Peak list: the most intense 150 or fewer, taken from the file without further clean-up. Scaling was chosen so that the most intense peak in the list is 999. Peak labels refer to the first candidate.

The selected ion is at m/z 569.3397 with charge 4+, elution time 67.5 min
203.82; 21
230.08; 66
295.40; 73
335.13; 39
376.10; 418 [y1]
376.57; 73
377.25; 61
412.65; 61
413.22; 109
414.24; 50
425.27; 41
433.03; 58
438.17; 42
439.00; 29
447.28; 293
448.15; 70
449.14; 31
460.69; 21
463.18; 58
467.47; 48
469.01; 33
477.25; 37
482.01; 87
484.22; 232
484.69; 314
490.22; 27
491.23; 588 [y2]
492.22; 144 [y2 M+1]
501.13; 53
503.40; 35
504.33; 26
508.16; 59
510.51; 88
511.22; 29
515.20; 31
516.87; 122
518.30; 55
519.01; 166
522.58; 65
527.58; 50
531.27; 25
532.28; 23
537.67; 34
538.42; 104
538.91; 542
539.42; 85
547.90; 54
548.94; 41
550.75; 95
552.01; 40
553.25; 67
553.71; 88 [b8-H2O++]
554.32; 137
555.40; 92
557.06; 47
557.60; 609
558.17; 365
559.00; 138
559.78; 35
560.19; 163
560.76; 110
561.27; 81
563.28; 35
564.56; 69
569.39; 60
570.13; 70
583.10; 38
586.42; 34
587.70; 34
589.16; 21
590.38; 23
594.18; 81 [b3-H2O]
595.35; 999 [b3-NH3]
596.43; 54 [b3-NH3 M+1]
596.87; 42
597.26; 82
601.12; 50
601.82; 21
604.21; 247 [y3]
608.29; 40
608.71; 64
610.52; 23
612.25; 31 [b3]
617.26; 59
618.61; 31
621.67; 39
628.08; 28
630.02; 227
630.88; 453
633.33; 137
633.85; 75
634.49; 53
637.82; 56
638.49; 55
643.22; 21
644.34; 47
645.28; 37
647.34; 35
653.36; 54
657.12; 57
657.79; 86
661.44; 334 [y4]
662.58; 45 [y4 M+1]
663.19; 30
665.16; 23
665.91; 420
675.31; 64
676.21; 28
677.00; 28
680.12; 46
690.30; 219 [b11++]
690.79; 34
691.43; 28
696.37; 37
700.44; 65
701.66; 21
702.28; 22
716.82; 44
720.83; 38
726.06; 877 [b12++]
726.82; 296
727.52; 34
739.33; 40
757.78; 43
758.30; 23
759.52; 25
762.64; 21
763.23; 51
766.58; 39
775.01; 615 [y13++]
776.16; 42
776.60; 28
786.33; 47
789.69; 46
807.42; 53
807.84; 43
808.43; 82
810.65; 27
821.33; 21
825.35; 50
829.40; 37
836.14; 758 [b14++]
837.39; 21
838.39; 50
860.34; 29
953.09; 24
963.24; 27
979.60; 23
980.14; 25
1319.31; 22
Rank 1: [TMT6plex]-RIINEPTAAALAYGLDK[TMT6plex]
ID confidence: confident
Next best: none
Modified residues: a TMT 6/10/11-plex tag on the N-terminus and a TMT 6/10/11-plex tag on K17
Matched intensity: 35%
Backbone bonds with an ion: 8 of 16
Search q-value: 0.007
Protein match: Chaperone protein DnaK (dnaK, P0A6Z0)
Organism: Escherichia coli
Order taken from the database: R1-I3, E5-L11

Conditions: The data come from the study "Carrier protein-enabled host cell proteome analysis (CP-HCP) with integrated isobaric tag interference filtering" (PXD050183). Sample source (organism): Escherichia coli. The sample: strain: DH5-alpha; material: cell lysate digest; medium: LB broth. The digest was prepared with trypsin. Acquisition: CID on Orbitrap Fusion. Fragment tolerance: 0.5 m/z.